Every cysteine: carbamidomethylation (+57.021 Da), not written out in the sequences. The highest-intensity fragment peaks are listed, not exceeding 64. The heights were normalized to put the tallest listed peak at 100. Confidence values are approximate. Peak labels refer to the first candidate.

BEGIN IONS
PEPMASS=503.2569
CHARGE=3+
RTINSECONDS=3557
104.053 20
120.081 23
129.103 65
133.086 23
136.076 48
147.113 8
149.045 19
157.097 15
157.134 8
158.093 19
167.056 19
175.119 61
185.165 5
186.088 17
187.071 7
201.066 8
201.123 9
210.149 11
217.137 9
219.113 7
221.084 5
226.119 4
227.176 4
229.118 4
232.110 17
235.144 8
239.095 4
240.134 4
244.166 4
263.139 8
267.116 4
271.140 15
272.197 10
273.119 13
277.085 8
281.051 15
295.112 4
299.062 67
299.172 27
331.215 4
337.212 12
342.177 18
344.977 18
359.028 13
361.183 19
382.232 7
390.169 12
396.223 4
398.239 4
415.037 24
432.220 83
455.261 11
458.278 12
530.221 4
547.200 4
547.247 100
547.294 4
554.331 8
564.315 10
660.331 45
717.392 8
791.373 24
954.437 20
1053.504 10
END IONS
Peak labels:
175.119: y1+
361.183: y3+
432.220: y4+
547.247: y5+
660.331: y6+
791.373: y7+
954.437: y8+
1053.504: y9+
157.097: b2+
271.140: b3+
342.177: b4+
455.261: b5+
554.331: b6+
717.392: b7+
158.093: y1-NH3+
273.119: y2-NH3+
530.221: y5-NH3+
129.103: a2+
186.088: internal NA
187.071: internal DA
201.123: internal ID-CO
229.118: internal ID
235.144: internal VY-CO
263.139: internal VY
267.116: internal YM-CO
295.112: internal YM
299.172: internal NAI
398.239: internal VNAI
104.053: imm(M)
136.076: imm(Y)
Peptide: GVNAIVYMIDAADR (99%)
Chemical formula: C65H106N18O21S; Mass error: -0.8 ppm; Cleavages seen: 11 of 13; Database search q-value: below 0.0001; Neutral mass: 1506.749 Da

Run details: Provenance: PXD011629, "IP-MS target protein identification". Sample conditions: material: SDS-PAGE gel band of immunoprecipitate; treatment: immunoprecipitation with monoclonal antibody; extract: antibody pull-down, in-gel digest. The enzyme used for digestion was trypsin. Spectra were acquired by HCD fragmentation.